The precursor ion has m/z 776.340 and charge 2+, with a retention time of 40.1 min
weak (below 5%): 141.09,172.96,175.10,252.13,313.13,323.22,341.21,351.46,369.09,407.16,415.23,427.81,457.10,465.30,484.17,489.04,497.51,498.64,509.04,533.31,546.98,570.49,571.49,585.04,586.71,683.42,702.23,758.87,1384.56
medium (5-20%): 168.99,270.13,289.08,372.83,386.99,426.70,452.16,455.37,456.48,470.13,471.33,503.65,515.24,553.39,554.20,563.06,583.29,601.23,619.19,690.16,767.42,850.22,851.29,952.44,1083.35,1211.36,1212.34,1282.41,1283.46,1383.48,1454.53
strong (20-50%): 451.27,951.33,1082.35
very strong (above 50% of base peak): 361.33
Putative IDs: {"PATAEMTC[+57.0215]AC[+57.0215]AVNR": 0.99}
PTMs: carbamidomethylation on C8 and carbamidomethylation on C10
Molecular formula: C60H102N20O22S3
Cleavages seen: 11 of 13
Protein match: 2,4-diaminopentanoate dehydrogenase C-terminal domain-containing protein (HMPREF0389_01077, D6GQV1)
Location: 308-321
Protein's organism: Filifactor alocis
Measured neutral mass: 1550.665 Da
Annotated peaks: 141.09 = a2, 168.99 = b2, 175.10 = y1, 252.13 = b3-H2O, 270.13 = b3, 289.08 = y2, 313.13 = a4, 323.22 = b4-H2O, 341.21 = b4, 470.13 = b5, 583.29 = b6-H2O, 619.19 = y5, 690.16 = y6, 702.23 = b7, 767.42 = p-H2O++, 850.22 = y7, 851.29 = y7 isotope, 951.33 = y8, 952.44 = y8 isotope, 1082.35 = y9, 1083.35 = y9 isotope, 1211.36 = y10, 1212.34 = y10 isotope, 1282.41 = y11, 1283.46 = y11 isotope, 1383.48 = y12, 1384.56 = y12 isotope, 1454.53 = y13

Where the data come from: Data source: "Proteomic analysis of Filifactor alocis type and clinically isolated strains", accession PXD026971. The sample was obtained from Filifactor alocis. Conditions of this sample: material: cells; medium: fastidious anaerobe agar; time: 3 days; extract: tryptic digest (PreOmics iST). The protein sample was treated with trypsin for digestion. Fragment spectra were generated by HCD and measured on Orbitrap Fusion. Fragment m/z values are accurate only to about 0.5.